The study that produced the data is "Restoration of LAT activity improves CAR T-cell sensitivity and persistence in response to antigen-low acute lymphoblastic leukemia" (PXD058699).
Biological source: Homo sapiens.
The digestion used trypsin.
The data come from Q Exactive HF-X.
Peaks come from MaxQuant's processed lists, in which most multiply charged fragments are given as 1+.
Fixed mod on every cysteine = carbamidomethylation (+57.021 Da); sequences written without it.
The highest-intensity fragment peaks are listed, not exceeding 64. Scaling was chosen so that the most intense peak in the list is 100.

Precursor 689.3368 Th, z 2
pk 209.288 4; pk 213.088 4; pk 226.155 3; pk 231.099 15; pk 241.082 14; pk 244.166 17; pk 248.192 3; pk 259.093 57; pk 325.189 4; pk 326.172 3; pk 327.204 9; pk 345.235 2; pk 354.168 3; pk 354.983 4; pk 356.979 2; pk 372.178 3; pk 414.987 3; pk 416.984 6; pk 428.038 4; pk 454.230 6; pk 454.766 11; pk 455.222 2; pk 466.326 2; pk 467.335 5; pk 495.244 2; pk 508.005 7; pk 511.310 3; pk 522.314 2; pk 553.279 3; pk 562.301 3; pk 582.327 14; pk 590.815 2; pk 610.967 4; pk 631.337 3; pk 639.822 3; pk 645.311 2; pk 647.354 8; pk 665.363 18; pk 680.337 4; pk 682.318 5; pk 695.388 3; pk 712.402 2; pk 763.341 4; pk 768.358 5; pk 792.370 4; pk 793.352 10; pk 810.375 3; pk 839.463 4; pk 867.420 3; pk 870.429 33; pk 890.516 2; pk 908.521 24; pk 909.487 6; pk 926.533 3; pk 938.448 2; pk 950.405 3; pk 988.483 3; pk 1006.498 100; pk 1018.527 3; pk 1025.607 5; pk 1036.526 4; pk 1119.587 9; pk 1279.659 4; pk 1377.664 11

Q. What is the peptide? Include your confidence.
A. EEIPVQEKT[Phospho]PK
Certainty: secure

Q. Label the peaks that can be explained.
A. 244.17 y2; 553.28 y4; 682.32 y5; 810.38 y6; 455.22 y7²⁺; 1006.50 y8; 1119.59 y9; 259.09 b2; 372.18 b3; 226.16 y2-H2O; 327.20 y3-H3PO4; 712.40 y6-H3PO4; 792.37 y6-H2O; 793.35 y6-NH3; 908.52 y8-H3PO4; 988.48 y8-H2O; 454.77 y8-H3PO4²⁺; 495.24 y8-NH3²⁺; 511.31 y9-H3PO4²⁺; 241.08 b2-H2O; 354.17 b3-H2O; 1036.53 b9-H3PO4; 231.10 a2; 680.34 p-H2O²⁺; 1377.66 p; 325.19 internal PVQ; 454.23 internal PVQE; 582.33 internal PVQEK; 763.34 internal PVQEKT[Phospho]